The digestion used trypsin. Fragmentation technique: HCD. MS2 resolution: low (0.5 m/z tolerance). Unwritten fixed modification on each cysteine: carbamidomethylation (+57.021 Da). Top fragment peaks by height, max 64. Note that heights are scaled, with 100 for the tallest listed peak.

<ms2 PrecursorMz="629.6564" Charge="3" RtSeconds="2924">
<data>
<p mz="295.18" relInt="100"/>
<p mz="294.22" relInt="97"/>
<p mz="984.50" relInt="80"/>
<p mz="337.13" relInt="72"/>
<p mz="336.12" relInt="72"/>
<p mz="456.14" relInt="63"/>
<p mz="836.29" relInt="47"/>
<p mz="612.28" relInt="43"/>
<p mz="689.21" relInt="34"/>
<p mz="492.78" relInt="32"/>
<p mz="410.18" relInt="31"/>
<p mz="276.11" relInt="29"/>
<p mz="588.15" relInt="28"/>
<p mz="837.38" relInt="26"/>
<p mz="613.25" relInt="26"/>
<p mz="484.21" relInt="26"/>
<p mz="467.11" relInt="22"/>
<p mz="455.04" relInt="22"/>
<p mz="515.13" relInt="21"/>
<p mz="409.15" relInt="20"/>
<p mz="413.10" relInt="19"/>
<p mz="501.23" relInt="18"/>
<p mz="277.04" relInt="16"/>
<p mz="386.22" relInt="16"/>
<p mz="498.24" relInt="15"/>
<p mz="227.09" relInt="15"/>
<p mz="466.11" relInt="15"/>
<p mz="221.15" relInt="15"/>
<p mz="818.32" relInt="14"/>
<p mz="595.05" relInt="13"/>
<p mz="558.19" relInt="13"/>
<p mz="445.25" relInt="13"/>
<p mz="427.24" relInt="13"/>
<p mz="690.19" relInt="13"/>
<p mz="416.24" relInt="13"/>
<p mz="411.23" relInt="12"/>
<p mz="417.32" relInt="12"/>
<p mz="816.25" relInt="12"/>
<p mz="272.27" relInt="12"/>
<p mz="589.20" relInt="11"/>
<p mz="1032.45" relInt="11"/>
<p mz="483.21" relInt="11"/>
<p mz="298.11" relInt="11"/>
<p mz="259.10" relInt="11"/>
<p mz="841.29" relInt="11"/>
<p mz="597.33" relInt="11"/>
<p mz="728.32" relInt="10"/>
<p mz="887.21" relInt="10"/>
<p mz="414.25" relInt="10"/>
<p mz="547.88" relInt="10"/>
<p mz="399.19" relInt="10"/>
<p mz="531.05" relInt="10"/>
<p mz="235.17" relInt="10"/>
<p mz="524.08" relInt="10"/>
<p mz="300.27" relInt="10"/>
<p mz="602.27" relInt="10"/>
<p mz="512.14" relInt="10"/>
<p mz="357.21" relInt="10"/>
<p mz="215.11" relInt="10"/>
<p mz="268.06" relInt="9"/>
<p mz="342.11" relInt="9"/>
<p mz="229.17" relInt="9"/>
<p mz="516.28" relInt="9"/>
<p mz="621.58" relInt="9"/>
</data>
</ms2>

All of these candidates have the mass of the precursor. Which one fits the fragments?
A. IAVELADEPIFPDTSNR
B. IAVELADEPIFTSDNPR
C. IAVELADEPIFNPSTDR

IAVELADEPIFTSDNPR, listed as B. Matched b and y ions stand at 8 for A, 12 for B and 8 for C.

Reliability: 99%
Interpreted peaks:
- y3, 386.22
- b4, 413.10
- a5, 498.24
- y4, 501.23
- y5, 588.15
- y5 13C, 589.20
- b6, 597.33
- y6, 689.21
- y6 13C, 690.19
- y7-H2O, 818.32
- y7, 836.29
- y7 13C, 837.38
- b8, 841.29